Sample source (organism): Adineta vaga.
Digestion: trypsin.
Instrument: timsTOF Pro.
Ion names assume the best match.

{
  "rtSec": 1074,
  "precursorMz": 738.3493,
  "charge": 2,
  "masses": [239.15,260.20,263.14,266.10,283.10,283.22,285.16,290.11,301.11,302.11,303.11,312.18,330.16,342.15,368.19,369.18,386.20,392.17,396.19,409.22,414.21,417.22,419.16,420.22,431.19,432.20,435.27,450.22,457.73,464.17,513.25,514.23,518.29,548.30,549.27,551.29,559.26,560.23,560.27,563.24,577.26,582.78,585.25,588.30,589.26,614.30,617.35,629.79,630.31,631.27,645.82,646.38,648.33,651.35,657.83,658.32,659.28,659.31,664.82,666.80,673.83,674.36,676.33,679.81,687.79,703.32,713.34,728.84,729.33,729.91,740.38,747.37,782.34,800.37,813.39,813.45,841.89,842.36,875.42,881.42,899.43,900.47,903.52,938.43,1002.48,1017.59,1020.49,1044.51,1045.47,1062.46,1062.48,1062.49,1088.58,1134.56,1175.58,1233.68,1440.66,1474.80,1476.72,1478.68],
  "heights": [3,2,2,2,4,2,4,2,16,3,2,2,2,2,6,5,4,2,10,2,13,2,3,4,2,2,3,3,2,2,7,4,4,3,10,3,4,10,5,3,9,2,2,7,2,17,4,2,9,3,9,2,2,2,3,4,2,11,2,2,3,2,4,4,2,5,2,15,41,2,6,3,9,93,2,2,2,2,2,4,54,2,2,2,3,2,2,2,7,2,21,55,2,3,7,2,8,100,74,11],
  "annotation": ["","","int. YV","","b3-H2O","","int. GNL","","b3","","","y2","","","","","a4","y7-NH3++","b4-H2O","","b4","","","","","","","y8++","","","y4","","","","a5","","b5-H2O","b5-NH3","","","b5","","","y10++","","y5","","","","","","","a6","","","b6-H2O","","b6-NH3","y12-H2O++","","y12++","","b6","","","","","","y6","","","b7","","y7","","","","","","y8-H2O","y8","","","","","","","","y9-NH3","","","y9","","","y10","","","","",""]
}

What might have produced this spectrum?
EGNLYVADTSNHR
Probability correct: 99%

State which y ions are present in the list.
y2, y4, y5, y6, y7, y8, y9, y10 and y12.

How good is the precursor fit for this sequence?
The calculated m/z is 738.3473, so the error is +2.7 ppm.